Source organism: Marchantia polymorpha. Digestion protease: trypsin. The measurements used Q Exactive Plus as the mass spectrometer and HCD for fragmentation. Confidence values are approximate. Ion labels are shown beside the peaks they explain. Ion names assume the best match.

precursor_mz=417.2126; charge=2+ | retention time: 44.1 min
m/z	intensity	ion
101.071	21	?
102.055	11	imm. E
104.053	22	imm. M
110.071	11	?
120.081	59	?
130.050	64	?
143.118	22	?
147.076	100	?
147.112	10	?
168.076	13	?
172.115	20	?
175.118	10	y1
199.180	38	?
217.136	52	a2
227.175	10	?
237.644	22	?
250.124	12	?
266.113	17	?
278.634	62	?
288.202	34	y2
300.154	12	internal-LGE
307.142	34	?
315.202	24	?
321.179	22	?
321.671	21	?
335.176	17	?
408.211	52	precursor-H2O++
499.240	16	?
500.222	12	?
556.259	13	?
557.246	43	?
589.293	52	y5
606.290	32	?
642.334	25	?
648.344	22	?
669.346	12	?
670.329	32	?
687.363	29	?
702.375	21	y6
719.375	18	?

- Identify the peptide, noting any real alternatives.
  MLGEDLR - 95%

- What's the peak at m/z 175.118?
  Ion: y1. m/z: 175.118. Corresponds to the last residue (R), charge 1+.

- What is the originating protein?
  DUF1995 domain-containing protein (AXG93_2278s1230, A0A176WGM7), residues 320 to 326; number of other genes with the same peptide: 1.

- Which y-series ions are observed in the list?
  y1, y2, y5 and y6.